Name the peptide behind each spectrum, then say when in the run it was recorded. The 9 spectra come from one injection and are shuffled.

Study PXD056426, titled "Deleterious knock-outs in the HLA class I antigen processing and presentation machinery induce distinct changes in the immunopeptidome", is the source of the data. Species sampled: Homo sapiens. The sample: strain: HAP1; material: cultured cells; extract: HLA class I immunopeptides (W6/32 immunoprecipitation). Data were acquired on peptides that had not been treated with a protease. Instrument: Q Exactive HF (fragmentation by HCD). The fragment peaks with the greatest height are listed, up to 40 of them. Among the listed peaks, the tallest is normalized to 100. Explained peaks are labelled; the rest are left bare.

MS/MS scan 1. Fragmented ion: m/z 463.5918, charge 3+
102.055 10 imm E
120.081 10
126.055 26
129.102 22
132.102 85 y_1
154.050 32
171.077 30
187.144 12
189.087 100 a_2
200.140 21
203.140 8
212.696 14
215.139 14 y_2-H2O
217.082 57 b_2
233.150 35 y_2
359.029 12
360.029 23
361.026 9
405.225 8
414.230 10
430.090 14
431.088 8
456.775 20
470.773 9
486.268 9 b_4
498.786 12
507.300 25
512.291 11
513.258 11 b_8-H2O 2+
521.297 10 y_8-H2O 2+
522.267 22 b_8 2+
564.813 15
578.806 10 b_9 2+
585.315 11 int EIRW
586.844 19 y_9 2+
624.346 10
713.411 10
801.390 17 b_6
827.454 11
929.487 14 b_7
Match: SEIRWEKNITL
Assignment confidence: 0.99
Lower-ranked matches: n/a
Recorded at 74.8 min

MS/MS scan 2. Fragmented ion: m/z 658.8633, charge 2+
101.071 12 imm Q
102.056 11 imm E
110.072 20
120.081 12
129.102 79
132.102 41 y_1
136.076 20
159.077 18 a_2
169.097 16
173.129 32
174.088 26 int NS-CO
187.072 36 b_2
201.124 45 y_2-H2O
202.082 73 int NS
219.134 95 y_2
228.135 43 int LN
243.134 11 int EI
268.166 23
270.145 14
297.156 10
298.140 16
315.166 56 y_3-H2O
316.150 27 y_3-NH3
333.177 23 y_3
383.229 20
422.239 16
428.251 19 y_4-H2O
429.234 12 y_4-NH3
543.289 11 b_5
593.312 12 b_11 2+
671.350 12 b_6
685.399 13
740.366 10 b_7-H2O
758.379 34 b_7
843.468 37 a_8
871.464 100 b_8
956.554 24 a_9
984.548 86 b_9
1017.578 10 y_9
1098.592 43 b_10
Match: GEISRQSILNSL
Assignment confidence: 0.99
Lower-ranked matches: n/a
Recorded at 83.7 min

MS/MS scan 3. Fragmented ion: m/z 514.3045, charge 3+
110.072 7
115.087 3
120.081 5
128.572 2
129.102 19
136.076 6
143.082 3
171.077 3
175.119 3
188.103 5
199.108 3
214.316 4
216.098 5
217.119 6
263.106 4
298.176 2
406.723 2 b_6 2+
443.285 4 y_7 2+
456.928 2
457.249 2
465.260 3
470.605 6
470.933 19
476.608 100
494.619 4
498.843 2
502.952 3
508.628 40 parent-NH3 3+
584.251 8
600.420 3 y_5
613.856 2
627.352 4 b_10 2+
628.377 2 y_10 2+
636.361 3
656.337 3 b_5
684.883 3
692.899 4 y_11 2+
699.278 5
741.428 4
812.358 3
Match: RELQEREKALRL
Assignment confidence: 0.99
Lower-ranked matches: n/a
Recorded at 38.0 min

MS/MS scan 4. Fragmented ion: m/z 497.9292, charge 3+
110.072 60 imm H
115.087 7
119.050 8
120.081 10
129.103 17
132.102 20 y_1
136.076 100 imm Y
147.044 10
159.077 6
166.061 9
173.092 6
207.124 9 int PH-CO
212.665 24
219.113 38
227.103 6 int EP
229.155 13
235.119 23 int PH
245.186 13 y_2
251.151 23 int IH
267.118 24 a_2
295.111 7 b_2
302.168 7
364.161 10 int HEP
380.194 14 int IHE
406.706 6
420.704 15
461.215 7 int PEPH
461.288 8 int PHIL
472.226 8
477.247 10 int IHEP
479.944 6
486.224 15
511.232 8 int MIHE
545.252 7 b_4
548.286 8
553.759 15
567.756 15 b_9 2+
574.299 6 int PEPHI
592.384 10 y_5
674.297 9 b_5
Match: YMIHEPEPHILL
Assignment confidence: 0.99
Lower-ranked matches: n/a
Recorded at 87.1 min

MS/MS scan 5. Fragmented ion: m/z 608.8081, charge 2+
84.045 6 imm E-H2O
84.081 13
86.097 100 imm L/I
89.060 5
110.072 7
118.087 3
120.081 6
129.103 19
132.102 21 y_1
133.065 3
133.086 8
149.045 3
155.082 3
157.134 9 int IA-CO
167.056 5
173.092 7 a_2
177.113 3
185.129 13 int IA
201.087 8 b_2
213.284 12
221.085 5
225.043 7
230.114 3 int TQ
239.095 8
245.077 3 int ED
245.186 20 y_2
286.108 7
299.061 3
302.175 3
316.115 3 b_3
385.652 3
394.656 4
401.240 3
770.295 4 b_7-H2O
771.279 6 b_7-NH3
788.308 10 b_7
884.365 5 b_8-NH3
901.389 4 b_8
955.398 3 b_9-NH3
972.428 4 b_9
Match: AEDENTQIALL
Assignment confidence: 0.99
Lower-ranked matches: n/a
Recorded at 94.8 min

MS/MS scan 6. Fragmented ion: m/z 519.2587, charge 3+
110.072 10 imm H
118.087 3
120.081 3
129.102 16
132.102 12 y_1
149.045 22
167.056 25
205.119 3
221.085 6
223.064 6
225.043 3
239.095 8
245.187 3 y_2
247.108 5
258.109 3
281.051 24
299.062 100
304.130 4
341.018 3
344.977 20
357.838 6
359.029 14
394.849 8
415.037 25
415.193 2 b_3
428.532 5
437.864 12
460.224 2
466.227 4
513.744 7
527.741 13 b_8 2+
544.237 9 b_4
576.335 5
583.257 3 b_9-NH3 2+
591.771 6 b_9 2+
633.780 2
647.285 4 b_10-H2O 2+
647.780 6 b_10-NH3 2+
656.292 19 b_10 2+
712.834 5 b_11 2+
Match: REEEMKNHQEIL
Assignment confidence: 0.99
Lower-ranked matches: n/a
Recorded at 35.7 min

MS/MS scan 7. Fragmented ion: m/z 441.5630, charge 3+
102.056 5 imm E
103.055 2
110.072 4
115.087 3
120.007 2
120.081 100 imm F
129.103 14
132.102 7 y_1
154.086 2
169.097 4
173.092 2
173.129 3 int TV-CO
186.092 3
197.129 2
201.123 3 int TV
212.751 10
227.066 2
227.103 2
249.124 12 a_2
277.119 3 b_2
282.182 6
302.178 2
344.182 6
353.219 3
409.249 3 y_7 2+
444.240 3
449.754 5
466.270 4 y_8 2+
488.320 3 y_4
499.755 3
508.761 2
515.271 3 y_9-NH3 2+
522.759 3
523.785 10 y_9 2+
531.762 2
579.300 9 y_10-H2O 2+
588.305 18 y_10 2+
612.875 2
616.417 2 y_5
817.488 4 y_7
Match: FEDNSNKRTVL
Assignment confidence: 0.99
Lower-ranked matches: n/a
Recorded at 39.3 min

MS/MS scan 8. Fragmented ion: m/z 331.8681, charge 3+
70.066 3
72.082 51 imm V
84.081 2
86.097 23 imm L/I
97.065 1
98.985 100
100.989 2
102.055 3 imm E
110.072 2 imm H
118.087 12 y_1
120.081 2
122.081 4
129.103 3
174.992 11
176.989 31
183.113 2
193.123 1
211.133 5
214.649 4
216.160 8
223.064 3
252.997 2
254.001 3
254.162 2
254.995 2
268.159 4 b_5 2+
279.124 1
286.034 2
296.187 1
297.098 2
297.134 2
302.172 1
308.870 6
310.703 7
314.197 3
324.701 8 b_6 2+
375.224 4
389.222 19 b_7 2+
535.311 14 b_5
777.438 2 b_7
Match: ALRGHLEVV
Assignment confidence: 0.99
Lower-ranked matches: n/a
Recorded at 49.3 min

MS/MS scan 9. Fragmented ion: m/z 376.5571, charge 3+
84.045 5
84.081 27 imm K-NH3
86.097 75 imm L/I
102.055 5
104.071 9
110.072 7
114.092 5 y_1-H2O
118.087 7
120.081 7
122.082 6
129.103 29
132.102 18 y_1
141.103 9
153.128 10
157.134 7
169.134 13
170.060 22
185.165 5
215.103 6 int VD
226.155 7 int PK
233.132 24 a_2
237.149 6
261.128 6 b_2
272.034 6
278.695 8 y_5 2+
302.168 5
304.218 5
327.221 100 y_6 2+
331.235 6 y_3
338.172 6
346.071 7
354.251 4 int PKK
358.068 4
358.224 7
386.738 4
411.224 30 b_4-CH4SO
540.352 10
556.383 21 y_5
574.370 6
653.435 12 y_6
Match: M(ox)IVDPPKKAL
Assignment confidence: 0.99
Lower-ranked matches: n/a
Recorded at 47.8 min